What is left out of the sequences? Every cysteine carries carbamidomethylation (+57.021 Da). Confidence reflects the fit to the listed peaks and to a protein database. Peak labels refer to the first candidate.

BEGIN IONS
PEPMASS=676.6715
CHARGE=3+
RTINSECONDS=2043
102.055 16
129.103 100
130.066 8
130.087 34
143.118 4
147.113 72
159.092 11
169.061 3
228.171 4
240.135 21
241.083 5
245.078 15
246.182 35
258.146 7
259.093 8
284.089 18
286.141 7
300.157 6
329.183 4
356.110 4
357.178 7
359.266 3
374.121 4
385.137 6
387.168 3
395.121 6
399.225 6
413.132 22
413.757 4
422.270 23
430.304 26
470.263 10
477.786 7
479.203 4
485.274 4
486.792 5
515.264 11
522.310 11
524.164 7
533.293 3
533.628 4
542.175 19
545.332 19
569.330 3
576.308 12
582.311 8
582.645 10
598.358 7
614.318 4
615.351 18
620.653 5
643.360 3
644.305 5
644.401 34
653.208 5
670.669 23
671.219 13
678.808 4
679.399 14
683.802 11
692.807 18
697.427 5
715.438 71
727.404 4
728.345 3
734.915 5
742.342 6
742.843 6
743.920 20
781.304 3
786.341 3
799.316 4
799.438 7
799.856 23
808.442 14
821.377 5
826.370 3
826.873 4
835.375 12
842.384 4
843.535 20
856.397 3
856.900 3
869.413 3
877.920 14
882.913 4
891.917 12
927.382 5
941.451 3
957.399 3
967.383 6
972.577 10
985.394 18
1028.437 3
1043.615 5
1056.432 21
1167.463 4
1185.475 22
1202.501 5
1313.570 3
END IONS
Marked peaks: y1 +K = 147.113 | y2 +V = 246.182 | y3 +L = 359.266 | y4 +A = 430.304 | y5 +D = 545.332 | y6 +V = 644.401 | y7 +A = 715.438 | y8 +K = 843.535 | y8^2 = 422.270 | y9 +E = 972.577 | y9^2 = 486.792 | y10 +A = 1043.615 | y10^2 = 522.310 | y11^2 +W = 615.351 | y12^2 +K = 679.399 | y13^2 +E = 743.920 | y14^2 +E = 808.442 | y15^3 +E = 582.311 | y16^3 +D = 620.653 | b2 +(-17.03)-QG = 169.061 | b3 +D = 284.089 | b4 +E = 413.132 | b5 +E = 542.175 | b6 +E = 671.219 | b7 +K = 799.316 | b8 +W = 985.394 | b9 +A = 1056.432 | b10 +E = 1185.475 | b11 +K = 1313.570 | b12^2 +A = 692.807 | b13^2 +V = 742.342 | b14^2 +D = 799.856 | b15^2 +A = 835.375 | b16^2 +L = 891.917 | b17^2 +V = 941.451 | y1-18 = 129.103 | y1-17 = 130.087 | y2-18 = 228.171 | y7-18 = 697.427 | y8-17^2 = 413.757 | y9-18^2 = 477.786 | y13-18^2 = 734.915 | y14-18^2 = 799.438 | b4-18 = 395.121 | b5-18 = 524.164 | b6-18 = 653.208 | b7-18 = 781.304 | b8-18 = 967.383 | b10-18 = 1167.463 | b12-18^2 = 683.802 | b15-18^2 = 826.370 | b16-18^2 = 882.913 | a4 = 385.137 | a8 = 957.399 | a9 = 1028.437 | p-18^3 = 670.669 | int. EK-18 = 240.135 | int. EE-18 = 241.083 | int. DE = 245.078 | int. EK = 258.146 | int. EE = 259.093 | int. AVD = 286.141 | int. DAL = 300.157 | int. AEK = 329.183 | int. DEE-18 = 356.110 | int. AVDA = 357.178 | int. DEE = 374.121 | int. WAE = 387.168 | int. VDAL = 399.225 | int. EKWA = 515.264 | Imm-E = 102.055 | Imm-W = 159.092 | y15^3 isotope = 582.645 | b13^2 isotope = 742.843 | b15-18^2 isotope = 826.873
Matches:
1) (-17.03)-QGDEEEKWAEKAVDALVK	very high, 99%
Monoisotopic mass: 2026.9848 Da
Mass error: +3.9 ppm
Cleavages seen: 16 of 17
Precursor neutral mass: 2026.993 Da
Order not shown by the fragments: Q1-G2

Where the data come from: Species of origin: Homo sapiens. Sample conditions: clinical group: histologically normal; time: fetal; material: ovary; extract: basic reversed-phase peptide fractionation; method: basic reversed-phase fractionation, LTQ Orbitrap Velos; fraction: 08. Proteolysis was carried out with trypsin. Dissociation method: HCD.